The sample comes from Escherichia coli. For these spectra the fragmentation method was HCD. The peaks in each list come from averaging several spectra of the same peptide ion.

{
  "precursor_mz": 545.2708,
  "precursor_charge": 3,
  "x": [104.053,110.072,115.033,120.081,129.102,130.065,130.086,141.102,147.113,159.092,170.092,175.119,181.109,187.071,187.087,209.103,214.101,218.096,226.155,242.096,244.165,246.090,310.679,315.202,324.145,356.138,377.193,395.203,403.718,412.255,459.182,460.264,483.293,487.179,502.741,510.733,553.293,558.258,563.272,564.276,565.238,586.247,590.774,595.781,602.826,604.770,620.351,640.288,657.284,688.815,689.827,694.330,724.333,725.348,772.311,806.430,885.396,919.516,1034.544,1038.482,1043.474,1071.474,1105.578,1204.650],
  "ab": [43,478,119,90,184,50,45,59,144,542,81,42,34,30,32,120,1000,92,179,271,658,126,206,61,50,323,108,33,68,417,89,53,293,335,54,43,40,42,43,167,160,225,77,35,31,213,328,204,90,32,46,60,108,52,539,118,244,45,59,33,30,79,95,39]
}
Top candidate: C[Dehydrated]VNMVADLWHAPAPK (confidence 99%)
Mods: dehydration on C1
Chemical formula: C74H112N20O18S2
Share of listed intensity explained: 44%
Bonds covered: 11 of 14
Order not fixed by the main ion series: C1-M4
Marked peaks: y2 = 244.165 | Imm-W = 159.092 | Imm-H = 110.072 | y4 = 412.255 | y6 = 620.351 | y5 = 483.293 | y6^2+ = 310.679 | y1-H2O = 129.102 | y2-H2O = 226.155 | y1 = 147.113 | y7 = 806.430 | int HAPA = 377.193 | y10 = 1105.578 | y7^2+ = 403.718 | y3 = 315.202 | y9 = 1034.544 | y8^2+ = 460.264 | y1-NH3 = 130.086 | y8 = 919.516 | Imm-M = 104.053 | y10^2+ = 553.293 | y11 = 1204.650 | y7-NH3^2+ = 395.203 | y11^2+ = 602.826